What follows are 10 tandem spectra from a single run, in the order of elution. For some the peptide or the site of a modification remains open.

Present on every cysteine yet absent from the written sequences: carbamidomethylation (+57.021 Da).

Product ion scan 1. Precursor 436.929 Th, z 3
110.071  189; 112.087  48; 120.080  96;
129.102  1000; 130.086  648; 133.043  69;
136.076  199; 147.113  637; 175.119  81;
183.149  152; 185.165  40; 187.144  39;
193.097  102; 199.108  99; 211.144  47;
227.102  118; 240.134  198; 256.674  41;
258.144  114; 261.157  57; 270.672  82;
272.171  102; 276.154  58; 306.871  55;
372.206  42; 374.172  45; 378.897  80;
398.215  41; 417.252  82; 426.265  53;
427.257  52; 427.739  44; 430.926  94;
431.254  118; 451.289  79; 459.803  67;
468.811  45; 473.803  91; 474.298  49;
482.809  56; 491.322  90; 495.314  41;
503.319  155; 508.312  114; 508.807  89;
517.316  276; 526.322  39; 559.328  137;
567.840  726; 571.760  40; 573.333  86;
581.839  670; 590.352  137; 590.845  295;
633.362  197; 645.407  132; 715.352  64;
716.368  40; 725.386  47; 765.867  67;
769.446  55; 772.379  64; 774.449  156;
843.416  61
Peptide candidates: unidentified

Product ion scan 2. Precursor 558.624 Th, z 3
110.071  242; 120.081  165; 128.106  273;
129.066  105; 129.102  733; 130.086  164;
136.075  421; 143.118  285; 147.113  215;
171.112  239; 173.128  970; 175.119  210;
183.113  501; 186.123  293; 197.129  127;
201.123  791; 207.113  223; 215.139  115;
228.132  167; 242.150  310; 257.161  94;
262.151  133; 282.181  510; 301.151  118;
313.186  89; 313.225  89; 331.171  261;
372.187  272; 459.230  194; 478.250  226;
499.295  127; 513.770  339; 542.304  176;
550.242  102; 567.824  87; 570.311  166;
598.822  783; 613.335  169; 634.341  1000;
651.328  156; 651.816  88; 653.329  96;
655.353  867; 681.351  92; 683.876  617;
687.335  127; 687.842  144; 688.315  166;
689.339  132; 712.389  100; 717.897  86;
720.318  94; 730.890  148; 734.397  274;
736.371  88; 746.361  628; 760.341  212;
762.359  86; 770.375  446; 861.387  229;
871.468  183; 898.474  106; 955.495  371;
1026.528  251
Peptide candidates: no reliable match

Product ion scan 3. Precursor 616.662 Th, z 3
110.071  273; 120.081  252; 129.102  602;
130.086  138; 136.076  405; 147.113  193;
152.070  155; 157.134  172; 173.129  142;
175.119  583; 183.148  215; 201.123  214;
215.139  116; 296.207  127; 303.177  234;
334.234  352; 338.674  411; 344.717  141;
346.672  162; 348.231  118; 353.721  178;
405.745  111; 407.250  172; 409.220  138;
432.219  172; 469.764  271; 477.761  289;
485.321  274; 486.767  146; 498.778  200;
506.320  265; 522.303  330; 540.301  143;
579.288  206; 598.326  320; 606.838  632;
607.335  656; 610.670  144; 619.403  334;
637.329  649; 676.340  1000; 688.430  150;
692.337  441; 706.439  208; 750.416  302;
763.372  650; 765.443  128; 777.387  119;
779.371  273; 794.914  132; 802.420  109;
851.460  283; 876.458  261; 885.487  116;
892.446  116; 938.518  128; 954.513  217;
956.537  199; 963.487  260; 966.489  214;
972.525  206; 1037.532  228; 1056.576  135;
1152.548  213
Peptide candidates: none found

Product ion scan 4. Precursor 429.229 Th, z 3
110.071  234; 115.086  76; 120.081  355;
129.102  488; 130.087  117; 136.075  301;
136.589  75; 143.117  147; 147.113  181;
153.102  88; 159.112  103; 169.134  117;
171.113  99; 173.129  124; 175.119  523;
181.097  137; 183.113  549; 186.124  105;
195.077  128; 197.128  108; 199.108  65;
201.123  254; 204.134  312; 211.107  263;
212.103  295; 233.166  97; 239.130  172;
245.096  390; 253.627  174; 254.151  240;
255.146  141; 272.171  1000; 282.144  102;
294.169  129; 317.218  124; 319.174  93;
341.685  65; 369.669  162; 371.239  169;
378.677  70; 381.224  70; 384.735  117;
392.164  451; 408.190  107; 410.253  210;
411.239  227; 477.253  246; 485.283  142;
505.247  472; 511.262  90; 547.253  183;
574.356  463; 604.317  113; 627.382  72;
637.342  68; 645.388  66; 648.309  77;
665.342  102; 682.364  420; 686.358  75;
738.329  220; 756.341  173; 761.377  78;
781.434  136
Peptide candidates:
  PM[Oxidation]FIVNT[Dehydrated]NVPR [favoured, 65%]
  P[Oxidation]MFIVNT[Dehydrated]NVPR [outside chance, 20%]
Peak annotations (first sequence):
120.081 imm. F
136.589 y2²⁺
175.119 y1
181.097 b2-CH4SO
186.124 y3²⁺
245.096 b2
255.146 y2-NH3
272.171 y2
341.685 y6²⁺
371.239 y3
392.164 b3
477.253 a4
485.283 y4
505.247 b4
604.317 b5
665.342 y6-NH3
682.364 y6
781.434 y7

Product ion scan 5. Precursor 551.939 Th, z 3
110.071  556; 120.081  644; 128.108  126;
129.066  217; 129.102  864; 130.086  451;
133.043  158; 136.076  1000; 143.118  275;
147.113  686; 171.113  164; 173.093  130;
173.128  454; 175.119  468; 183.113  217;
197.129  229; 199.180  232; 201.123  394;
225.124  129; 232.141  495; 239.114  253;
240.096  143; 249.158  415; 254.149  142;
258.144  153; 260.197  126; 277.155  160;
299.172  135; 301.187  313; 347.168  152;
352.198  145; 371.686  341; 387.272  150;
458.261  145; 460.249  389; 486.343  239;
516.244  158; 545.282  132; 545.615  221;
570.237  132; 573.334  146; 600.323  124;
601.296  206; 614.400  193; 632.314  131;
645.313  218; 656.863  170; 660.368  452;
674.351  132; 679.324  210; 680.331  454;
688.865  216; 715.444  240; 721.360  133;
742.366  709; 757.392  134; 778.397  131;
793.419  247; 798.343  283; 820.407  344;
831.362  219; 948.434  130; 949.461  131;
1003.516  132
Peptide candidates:
  VTATGFQQCSLIDGR picked at isotope +1 [secure, 98%]
Formula: C69H113N21O24S
Residues the ladder does not order: V1-T2, A3-C9
Peak annotations:
120.081 imm. F
133.043 imm. C(cam)
173.128 a2
175.119 y1
183.113 b2-H2O
201.123 b2
232.141 y2
254.149 b3-H2O
347.168 y3
460.249 y4
573.334 y5
660.368 y6

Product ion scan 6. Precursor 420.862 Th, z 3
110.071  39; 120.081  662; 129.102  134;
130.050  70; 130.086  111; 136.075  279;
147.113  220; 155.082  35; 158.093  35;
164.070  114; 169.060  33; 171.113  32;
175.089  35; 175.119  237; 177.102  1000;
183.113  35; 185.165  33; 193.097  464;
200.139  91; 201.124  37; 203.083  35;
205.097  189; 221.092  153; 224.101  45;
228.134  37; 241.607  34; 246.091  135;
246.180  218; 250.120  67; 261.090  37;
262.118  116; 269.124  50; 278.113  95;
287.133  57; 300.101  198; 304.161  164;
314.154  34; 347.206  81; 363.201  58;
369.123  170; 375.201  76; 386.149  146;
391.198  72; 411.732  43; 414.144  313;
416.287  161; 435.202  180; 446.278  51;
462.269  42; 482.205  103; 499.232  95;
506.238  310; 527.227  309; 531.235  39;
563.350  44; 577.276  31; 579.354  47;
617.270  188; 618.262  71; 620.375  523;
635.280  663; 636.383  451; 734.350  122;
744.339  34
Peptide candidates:
  [Glu->pyro-Glu]-EGMNIVEAMER [favoured, 75%]
Peak annotations:
158.093 y1-NH3
169.060 b2
175.119 y1
287.133 y2-NH3
300.101 b3
304.161 y2
386.149 a4
414.144 b4
435.202 y3
499.232 a5
506.238 y4
527.227 b5
617.270 y5-H2O
635.280 y5
734.350 y6

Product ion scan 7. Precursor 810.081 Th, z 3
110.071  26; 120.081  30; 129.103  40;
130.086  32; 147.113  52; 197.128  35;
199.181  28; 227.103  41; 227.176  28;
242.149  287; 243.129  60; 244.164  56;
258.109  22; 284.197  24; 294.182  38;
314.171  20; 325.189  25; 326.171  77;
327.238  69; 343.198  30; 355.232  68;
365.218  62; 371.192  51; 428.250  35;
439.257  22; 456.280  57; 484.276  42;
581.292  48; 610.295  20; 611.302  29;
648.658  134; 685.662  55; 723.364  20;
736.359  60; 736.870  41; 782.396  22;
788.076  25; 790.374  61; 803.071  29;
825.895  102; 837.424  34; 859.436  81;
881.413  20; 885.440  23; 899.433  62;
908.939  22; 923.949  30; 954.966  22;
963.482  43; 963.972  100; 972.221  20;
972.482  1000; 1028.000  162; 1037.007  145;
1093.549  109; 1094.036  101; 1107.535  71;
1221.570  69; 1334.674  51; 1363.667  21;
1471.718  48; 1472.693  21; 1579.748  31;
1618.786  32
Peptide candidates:
  AGLLEPEVFHLNPARSDTDAFK picked at isotope +1 [secure, 99%]
Formula: C109H167N29O34
Species: Mus musculus
Residues the ladder does not order: A1-L3, P13-D17, T18-D19
Peak annotations:
110.071 imm. H
120.081 imm. F
129.103 y1-H2O
130.086 y1-NH3
147.113 y1
199.181 internal-LL-CO
227.103 internal-EP
227.176 internal-LL
242.149 b3
284.197 internal-GLL
294.182 y2
325.189 internal-LNP
326.171 internal-PEV
327.238 a4
355.232 b4
365.218 y3
456.280 a5
484.276 b5
581.292 y5
610.295 internal-PEVFH
611.302 y11²⁺
736.359 y13²⁺
859.436 y15²⁺
923.949 y16²⁺
963.482 y17-H2O²⁺
963.972 y17-NH3²⁺
972.482 y17²⁺
1028.000 y18-H2O²⁺
1037.007 y18²⁺
1093.549 b10
1107.535 y10
1221.570 y11
1334.674 y12
1471.718 y13
1618.786 y14

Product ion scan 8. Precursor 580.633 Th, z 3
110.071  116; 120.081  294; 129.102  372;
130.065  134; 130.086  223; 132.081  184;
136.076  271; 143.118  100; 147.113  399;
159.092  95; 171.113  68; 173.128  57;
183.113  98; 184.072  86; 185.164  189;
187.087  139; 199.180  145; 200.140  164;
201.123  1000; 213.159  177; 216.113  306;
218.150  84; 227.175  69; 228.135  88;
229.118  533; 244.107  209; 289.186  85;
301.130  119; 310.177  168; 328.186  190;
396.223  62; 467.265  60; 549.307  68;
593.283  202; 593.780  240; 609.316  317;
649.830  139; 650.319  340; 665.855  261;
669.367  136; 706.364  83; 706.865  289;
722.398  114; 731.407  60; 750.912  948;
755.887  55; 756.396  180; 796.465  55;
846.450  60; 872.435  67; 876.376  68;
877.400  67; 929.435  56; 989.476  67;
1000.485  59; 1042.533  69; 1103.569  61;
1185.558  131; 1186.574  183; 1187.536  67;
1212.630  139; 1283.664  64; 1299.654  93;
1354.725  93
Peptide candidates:
  DLVLLGEQ[Deamidated]FREEYK [favoured, 75%]
Peak annotations:
120.081 imm. F
129.102 y1-H2O
130.086 y1-NH3
136.076 imm. Y
143.118 internal-LG-CO
147.113 y1
171.113 internal-LG
185.164 internal-LV-CO
199.180 internal-LL-CO
201.123 a2
213.159 internal-LV
227.175 internal-LL
229.118 b2
310.177 y2
328.186 b3
593.780 y9²⁺
650.319 y10²⁺
706.364 y5-H2O
706.865 y11²⁺
722.398 b7-H2O
756.396 y12²⁺
1000.485 y7
1283.664 b11-H2O
1299.654 y10

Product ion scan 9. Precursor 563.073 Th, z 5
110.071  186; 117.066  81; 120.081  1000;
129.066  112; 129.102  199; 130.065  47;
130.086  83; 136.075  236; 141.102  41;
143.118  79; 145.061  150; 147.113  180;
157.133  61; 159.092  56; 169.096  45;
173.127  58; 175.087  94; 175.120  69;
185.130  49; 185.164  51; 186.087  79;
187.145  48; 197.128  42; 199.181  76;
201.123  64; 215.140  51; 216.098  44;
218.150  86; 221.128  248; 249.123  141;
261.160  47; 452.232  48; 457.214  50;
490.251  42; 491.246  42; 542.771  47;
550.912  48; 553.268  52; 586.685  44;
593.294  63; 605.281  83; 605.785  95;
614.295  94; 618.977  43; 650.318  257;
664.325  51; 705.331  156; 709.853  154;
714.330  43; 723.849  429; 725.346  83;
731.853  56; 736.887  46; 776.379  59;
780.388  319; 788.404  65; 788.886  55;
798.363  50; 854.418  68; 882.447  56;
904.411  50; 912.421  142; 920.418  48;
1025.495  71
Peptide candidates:
  SGAFGHLFRPDNFIFGQSGAGNNW[Oxidation]AK [outside chance, 35%]
Peak annotations:
110.071 imm. H
117.066 a2
120.081 imm. F
129.066 internal-GA
129.102 y1-H2O
130.086 y1-NH3
145.061 b2
147.113 y1
159.092 imm. W
186.087 internal-GQ
201.123 y2-NH3
216.098 b3
218.150 y2
261.160 internal-LF
593.294 b11²⁺
650.318 b12²⁺
705.331 y6
723.849 b13²⁺
780.388 b14²⁺
882.447 b16²⁺
920.418 y9

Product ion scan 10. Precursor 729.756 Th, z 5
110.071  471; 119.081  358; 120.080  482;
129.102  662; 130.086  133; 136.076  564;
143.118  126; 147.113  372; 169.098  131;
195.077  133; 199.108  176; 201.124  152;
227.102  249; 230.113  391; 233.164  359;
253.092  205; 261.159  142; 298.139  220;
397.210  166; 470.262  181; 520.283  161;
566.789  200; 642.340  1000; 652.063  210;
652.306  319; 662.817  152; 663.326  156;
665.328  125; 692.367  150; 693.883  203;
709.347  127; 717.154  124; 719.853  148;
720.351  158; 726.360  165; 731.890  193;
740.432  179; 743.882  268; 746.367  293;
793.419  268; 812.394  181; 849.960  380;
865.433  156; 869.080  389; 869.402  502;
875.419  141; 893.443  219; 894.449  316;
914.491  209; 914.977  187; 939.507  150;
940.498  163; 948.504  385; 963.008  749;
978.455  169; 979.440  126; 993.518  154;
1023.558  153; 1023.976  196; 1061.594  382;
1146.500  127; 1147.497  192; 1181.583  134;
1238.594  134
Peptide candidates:
  HDIIGEFKVPM[Oxidation]NTVDFGHVTEEWRDLQSAEK picked at isotope +1 [favoured, 75%]
  HDIIGEFKVP[Oxidation]MNTVDFGHVTEEWRDLQSAEK picked at isotope +1 [outside chance, 10%]
Peak annotations (first sequence):
110.071 imm. H
120.080 imm. F
129.102 y1-H2O
130.086 y1-NH3
147.113 y1
253.092 b2
520.283 b9²⁺
566.789 y9²⁺
665.328 b6
746.367 y12²⁺
812.394 b7
869.080 y22³⁺
940.498 b8
1023.976 y17²⁺

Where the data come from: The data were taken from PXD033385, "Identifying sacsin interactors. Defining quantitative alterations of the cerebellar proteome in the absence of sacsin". Species listed for the study: Homo sapiens and Mus musculus. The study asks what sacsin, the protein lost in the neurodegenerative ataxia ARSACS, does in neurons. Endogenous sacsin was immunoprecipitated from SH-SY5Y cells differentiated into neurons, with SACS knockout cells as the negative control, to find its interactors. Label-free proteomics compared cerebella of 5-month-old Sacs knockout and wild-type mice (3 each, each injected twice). The sample: strain: C57BL/6; material: cerebellum; genotype: wild type; extract: whole tissue lysate (8 M urea); method: Orbitrap Exploris 480. The proteins had been digested by trypsin. Fragmentation method: HCD.